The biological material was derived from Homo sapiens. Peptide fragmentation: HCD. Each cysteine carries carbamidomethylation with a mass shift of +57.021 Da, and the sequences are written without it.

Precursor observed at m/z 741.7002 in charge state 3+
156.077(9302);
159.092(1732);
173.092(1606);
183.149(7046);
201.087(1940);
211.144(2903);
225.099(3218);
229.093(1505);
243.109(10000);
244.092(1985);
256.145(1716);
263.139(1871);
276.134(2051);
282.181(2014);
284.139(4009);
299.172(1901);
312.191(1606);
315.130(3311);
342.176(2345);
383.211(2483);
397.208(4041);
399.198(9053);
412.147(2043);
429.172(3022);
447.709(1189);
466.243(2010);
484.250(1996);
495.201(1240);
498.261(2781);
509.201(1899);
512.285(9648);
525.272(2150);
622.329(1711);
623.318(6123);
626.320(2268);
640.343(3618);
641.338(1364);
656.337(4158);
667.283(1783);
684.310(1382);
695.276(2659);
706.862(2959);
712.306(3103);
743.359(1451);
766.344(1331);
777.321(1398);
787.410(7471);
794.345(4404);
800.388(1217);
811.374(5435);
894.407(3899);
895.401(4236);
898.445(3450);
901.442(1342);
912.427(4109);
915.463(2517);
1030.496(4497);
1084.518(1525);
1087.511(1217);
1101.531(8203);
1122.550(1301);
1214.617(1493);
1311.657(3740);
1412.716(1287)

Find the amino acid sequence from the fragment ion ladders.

The neutral mass calculated from the precursor m/z 741.7002 and charge 3+ is 2222.079 Da.

y ladder from the C-terminus, baseline water + proton = 19.018:
y1 156.077: +137.059 = H
y2 243.109: +87.032 = S
y3 342.176: +99.067 = V
y4 399.198: +57.022 = G
y5 512.285: +113.087 = L/I
y6 640.343: +128.058 = Q
y7 787.410: +147.067 = F
y8 915.463: +128.053 = Q
y9 1030.496: +115.033 = D
y10 1101.531: +71.035 = A
y11 1214.617: +113.086 = L/I
y12 1311.657: +97.040 = P
y13 1412.716: +101.059 = T
From the end of the y ladder to the whole peptide (MH+): 810.37 = residues not identified by this step

From a start of one proton (1.007), the b ions read from the N-terminal end:
b2 201.087: +200.080 = a mass that would fit A + E
b3 315.130: +114.043 = N
b4 429.172: +114.042 = N
b6 712.306: +283.134 = a mass that would fit P + W
b7 811.374: +99.068 = V
b8 912.427: +101.053 = T
b10 1122.550: +210.123 = a mass that would fit L/I + P

That gives <200.080>NN<283.134>VTPLADQFQLGVSH; these steps do not settle the rest. Each L may be isoleucine.

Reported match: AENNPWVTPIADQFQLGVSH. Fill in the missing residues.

- AE: calculated 200.080, observed 200.080
- PW: calculated 283.132, observed 283.134
The peptide's calculated mass is 2222.076 Da.

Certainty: 99%
Explained peaks: 243.109 is y2, 512.285 is y5, 156.077 is y1, 399.198 is y4, 1101.531 is y10, 787.410 is y7, 183.149 is PI-CO internal, 623.318 is y6-NH3, 811.374 is b7, 1030.496 is y9, 794.345 is b7-NH3, 895.401 is b8-NH3, 656.337 is y12++, 912.427 is b8, 397.208 is PIAD internal, 284.139 is PW internal, 894.407 is b8-H2O, 1311.657 is y12, 640.343 is y6, 898.445 is y8-NH3, 315.130 is b3, 225.099 is y2-H2O, 712.306 is b6, 429.172 is b4, 706.862 is y13++, 211.144 is PI internal, 695.276 is b6-NH3, 915.463 is y8, 342.176 is y3, 276.134 is QF internal, 412.147 is b4-NH3, 282.181 is PIA internal, 244.092 is EN internal, 201.087 is b2, 299.172 is QLG internal, 509.201 is b5-NH3, 159.092 is imm. W, 256.145 is PW-CO internal, 622.329 is y6-H2O, 173.092 is a2, 312.191 is TPI internal, 229.093 is NN internal, 1214.617 is y11, 684.310 is a6, 1122.550 is b10, 1412.716 is y13